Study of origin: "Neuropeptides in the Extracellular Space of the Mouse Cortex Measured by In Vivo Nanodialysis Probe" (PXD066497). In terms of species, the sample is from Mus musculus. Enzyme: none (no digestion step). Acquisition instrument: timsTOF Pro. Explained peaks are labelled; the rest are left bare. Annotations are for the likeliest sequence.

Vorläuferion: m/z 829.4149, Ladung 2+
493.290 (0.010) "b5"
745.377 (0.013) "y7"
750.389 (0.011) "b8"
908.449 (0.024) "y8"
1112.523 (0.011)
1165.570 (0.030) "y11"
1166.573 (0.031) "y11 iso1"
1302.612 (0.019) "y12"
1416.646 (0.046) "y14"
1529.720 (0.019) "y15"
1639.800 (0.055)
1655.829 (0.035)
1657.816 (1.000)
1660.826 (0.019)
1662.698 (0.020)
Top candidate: KIGGHGAEYGAEALER
Conf.: 0.90
Runners-up: none found
Formula: C71H112N22O24; Calculated monoisotopic mass: 1656.8220 Da; Explained intensity: 15%; Bonds covered: 6 of 15; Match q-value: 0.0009; Stretches of unproven order: G6-E8, G10-R16